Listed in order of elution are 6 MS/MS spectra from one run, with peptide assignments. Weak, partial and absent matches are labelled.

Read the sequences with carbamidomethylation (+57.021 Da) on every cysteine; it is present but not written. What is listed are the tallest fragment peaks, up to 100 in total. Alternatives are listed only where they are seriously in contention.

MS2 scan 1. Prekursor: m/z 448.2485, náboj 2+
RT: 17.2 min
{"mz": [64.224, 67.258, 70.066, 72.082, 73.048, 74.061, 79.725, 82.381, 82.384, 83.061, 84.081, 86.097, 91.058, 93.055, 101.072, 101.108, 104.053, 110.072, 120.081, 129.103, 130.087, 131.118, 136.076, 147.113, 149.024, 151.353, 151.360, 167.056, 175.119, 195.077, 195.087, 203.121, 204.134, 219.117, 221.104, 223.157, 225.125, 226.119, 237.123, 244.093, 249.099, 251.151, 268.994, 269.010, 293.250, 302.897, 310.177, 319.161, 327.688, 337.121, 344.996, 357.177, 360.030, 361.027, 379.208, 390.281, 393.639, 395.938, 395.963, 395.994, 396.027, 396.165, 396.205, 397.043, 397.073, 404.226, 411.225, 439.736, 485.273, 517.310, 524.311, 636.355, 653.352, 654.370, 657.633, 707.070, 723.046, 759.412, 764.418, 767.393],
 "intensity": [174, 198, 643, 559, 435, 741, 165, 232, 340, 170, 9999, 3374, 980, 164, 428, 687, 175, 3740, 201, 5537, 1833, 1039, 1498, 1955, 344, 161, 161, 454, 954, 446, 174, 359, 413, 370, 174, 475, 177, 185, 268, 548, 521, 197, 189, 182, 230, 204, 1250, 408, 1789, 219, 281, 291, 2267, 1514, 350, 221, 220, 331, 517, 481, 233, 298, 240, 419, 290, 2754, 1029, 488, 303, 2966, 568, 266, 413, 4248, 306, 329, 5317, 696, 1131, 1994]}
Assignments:
147.113 y_1 +K
310.177 y_2 +Y
411.225 y_3 +T
524.311 y_4 +I
653.352 y_5 +E
767.393 y_6 +N
485.273 b_4
129.103 y_1-H2O
130.087 y_1-NH3
226.119 b_2-NH3
101.108 a_1
439.736 parent-NH3++
357.177 int(NEI)
74.061 imm(T)
84.081 imm(K-NH3)
86.097 imm(L/I)
136.076 imm(Y)
Interpretation: KNEITYK, 0.99
Elemental formula: C40H66N10O13
Share of listed intensity explained: 42%
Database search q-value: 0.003
Neutral mass: 894.482 Da

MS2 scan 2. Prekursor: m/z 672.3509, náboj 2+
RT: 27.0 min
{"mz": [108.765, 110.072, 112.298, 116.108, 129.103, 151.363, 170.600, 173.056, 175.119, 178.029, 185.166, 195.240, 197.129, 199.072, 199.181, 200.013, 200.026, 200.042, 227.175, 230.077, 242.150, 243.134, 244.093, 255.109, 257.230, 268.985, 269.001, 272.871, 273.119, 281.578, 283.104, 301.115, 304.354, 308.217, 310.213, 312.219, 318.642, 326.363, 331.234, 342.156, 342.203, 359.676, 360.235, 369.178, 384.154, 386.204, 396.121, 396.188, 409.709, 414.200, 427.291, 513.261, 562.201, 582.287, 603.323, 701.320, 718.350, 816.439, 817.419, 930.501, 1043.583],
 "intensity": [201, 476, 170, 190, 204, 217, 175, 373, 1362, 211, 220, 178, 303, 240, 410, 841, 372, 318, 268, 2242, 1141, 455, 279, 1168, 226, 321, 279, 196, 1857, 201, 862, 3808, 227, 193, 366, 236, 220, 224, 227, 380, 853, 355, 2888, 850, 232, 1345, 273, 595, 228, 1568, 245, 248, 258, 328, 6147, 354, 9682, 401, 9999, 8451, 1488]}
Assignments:
175.119 y_1 +R
360.235 y_3 +GK
603.323 y_5 +QD
718.350 y_6 +N[+0.9840]
359.676 y_6++
817.419 y_7 +V
930.501 y_8 +L
1043.583 y_9 +I
173.056 b_2 +GD
230.077 b_3 +G
301.115 b_4 +A
414.200 b_5 +I
701.320 y_6-NH3
283.104 b_4-H2O
396.188 b_5-H2O
273.119 a_4
386.204 a_5
199.181 int(IL-CO)
227.175 int(IL)
242.150 int(GAI)
244.093 int(N[+0.9840]Q)
Interpretation: GDGAILVN[+0.9840]QDGKR, 0.98
Elemental formula: C55H94N18O21
Share of listed intensity explained: 81%
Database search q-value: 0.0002
Neutral mass: 1342.687 Da

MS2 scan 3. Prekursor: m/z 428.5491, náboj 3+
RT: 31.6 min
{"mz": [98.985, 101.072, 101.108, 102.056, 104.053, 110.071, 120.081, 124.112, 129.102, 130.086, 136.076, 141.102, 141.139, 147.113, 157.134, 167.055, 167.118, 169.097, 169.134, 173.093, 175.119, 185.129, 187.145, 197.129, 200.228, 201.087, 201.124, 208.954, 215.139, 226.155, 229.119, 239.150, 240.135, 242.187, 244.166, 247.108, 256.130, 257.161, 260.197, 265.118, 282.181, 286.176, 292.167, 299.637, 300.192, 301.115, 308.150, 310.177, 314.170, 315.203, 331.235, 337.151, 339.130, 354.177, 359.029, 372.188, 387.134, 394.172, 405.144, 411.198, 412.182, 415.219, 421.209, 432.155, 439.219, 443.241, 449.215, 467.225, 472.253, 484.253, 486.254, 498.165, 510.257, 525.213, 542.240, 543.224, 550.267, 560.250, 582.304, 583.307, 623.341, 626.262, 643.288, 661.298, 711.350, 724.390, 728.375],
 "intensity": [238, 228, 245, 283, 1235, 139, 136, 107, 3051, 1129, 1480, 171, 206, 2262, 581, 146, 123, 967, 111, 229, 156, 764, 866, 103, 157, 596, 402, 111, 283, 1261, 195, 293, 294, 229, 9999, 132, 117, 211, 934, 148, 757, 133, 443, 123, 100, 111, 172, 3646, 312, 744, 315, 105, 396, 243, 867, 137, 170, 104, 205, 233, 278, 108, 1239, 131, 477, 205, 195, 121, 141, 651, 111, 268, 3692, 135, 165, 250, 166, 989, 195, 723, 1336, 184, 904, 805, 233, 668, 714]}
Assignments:
147.113 y_1 +K
310.177 y_2 +Y
439.219 y_3 +E
510.257 y_4 +A
623.341 y_5 +L
724.390 y_6 +T
257.161 b_2 +KQ
372.188 b_3 +N[+0.9840]
560.250 b_5 +GM
661.298 b_6 +T
129.102 y_1-H2O
130.086 y_1-NH3
292.167 y_2-H2O
421.209 y_3-H2O
239.150 b_2-H2O
240.135 b_2-NH3
354.177 b_3-H2O
411.198 b_4-H2O
412.182 b_4-NH3
542.240 b_5-H2O
543.224 b_5-NH3
643.288 b_6-H2O
101.108 a_1
157.134 int(LA-CO)
173.093 int(AE-CO)
185.129 int(LA)
187.145 int(TL-CO)
197.129 int(TL-H2O)
201.087 int(AE)
215.139 int(TL)
286.176 int(TLA)
301.115 int(QN[+0.9840]G)
314.170 int(LAE)
405.144 int(N[+0.9840]GMT)
415.219 int(TLAE)
432.155 int(QN[+0.9840]GM)
101.072 imm(Q)
102.056 imm(E)
104.053 imm(M)
136.076 imm(Y)
Interpretation: KQN[+0.9840]GMTLAEYK, 0.98
Elemental formula: C55H90N14O19S
Share of listed intensity explained: 56%
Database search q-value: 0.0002
Protein match: Basic membrane protein (tpn39b, A0A0B7GTT8)
Neutral mass: 1282.625 Da

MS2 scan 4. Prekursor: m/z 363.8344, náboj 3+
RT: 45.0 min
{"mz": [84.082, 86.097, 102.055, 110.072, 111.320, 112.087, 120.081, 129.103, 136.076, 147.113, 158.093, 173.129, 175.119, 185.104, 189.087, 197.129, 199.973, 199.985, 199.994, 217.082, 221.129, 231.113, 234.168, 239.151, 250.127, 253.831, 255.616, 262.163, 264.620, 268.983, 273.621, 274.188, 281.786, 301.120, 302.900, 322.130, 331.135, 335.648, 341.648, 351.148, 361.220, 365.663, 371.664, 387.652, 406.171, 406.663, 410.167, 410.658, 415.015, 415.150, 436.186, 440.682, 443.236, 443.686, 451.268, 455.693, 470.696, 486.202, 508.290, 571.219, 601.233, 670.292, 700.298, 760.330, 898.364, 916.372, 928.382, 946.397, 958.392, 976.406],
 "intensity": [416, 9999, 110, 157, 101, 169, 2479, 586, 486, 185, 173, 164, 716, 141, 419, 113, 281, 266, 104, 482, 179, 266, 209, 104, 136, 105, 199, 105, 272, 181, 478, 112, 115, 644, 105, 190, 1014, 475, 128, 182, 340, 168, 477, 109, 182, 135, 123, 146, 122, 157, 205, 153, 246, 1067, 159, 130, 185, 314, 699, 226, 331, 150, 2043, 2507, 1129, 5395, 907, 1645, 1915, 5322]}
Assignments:
175.119 y_1 +R
274.188 y_2 +V
361.220 y_3 +S
508.290 y_4 +F
331.135 y_5++ +D[+37.9469]
760.330 y_6 +V
976.406 y_8 +SE
158.093 y_1-NH3
322.130 y_5-H2O++
371.664 y_6-H2O++
436.186 y_7-H2O++
958.392 y_8-H2O
173.129 a_2
189.087 int(SE-CO)
217.082 int(SE)
86.097 imm(L/I)
102.055 imm(E)
112.087 imm(R-NH3)
120.081 imm(F)
Interpretation: ISEVDFSVR and a calcium ion in place of two protons (+37.947 Da), position not fixed by the fragments, 0.90
Protein match: DNA-directed RNA polymerase subunit alpha (rpoA, A0A0B7GX48)
Neutral mass: 1088.481 Da

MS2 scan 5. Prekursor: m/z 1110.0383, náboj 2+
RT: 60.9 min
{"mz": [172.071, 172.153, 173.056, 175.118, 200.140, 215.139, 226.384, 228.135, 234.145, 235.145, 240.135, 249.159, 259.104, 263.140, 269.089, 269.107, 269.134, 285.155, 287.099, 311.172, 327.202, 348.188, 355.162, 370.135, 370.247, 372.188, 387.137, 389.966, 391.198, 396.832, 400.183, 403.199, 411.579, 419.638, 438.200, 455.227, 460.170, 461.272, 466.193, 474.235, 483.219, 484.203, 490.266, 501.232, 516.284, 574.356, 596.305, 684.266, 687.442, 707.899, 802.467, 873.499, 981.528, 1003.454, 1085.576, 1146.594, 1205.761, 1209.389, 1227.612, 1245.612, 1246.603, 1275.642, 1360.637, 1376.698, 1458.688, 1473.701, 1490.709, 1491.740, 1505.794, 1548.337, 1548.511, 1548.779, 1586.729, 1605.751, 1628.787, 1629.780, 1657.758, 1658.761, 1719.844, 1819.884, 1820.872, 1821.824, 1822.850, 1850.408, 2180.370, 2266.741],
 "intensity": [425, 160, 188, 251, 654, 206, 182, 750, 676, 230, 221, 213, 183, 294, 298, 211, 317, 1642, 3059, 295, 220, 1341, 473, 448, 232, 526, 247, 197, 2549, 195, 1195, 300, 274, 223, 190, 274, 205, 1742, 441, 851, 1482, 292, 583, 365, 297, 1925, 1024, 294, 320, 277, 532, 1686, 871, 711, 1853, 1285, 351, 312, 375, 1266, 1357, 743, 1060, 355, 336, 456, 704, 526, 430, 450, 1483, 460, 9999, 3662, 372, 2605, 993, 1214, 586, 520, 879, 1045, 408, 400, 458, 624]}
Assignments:
234.145 y_2 +SK
348.188 y_3 +N
461.272 y_4 +L
574.356 y_5 +L
687.442 y_6 +I
802.467 y_7 +D
1146.594 y_10 +TEN
1275.642 y_11 +E
1376.698 y_12 +T
1605.751 y_14 +DN
1819.884 y_16 +TI
173.056 b_2 +N[+0.9840]G
287.099 b_3 +N
400.183 b_4 +I
501.232 b_5 +T
1473.701 y_13-NH3
269.089 b_3-H2O
483.219 b_5-H2O
484.203 b_5-NH3
596.305 b_6-H2O
259.104 a_3
372.188 a_4
285.155 int(GNI)
460.170 int(DNTE)
1820.872 y_16 iso1
Interpretation: N[+0.9840]GNITIDNTETENDILLNSK, 0.80; NGN[+0.9840]ITIDNTETENDILLNSK, 0.20
Protein match: DUF4097 domain-containing protein (FUT82_06050, A0A0B7GVF2)
Neutral mass: 2218.062 Da

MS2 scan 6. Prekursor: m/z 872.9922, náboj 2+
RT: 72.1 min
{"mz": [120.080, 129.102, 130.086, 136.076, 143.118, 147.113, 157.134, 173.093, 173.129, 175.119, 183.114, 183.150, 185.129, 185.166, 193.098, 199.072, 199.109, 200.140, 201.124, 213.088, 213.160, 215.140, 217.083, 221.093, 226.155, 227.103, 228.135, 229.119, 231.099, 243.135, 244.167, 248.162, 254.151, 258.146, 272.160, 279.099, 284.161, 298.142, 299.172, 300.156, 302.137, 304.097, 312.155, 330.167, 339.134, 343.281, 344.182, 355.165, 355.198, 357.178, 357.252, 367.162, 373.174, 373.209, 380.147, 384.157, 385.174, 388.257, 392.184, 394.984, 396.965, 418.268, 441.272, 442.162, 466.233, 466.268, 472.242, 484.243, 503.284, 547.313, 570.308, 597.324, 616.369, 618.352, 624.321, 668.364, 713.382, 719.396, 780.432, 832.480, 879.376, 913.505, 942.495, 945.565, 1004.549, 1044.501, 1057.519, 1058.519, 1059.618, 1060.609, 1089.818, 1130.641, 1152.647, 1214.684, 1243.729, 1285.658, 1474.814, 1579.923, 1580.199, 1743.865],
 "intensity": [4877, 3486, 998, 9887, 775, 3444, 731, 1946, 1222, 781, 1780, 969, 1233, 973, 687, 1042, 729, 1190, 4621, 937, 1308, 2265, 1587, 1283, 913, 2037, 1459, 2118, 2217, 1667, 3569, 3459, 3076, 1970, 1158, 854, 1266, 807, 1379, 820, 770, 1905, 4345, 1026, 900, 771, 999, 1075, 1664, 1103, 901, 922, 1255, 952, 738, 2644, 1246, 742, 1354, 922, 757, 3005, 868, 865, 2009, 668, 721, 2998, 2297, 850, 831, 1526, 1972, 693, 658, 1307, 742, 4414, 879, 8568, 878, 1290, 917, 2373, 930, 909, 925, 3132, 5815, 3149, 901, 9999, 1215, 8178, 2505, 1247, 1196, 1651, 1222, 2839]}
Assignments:
147.113 y_1 +K
248.162 y_2 +T
418.268 y_4 +AV
547.313 y_5 +Q[+0.9840]
618.352 y_6 +A
719.396 y_7 +T
832.480 y_8 +I
945.565 y_9 +L
1130.641 y_11 +AN
1243.729 y_12 +L
173.093 b_2 +AT
272.160 b_3 +V
373.209 b_4 +T
913.505 b_9
129.102 y_1-H2O
130.086 y_1-NH3
254.151 b_3-H2O
355.198 b_4-H2O
484.243 b_5-H2O
597.324 b_6-H2O
668.364 b_7-H2O
244.167 a_3
299.172 int(LAN)
300.156 int(Q[+0.9840]AV)
302.137 int(TAQ[+0.9840])
312.155 int(VTE-H2O)
330.167 int(VTE)
344.182 int(TEL)
373.174 int(TAQ[+0.9840]A)
Interpretation: ATVTELANLITAQ[+0.9840]AVTK, 0.99
Elemental formula: C76H133N19O27
Share of listed intensity explained: 39%
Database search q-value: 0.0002
Protein match: Chemotaxis protein CheX (cheX, A0A0B7GUY3)
Neutral mass: 1743.970 Da

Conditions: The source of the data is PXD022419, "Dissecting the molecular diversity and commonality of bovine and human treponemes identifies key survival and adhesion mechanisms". Sample conditions: organism: Treponema phagedenis; material: cell pellet. The proteins had been digested by trypsin. Instrument of acquisition: Q Exactive.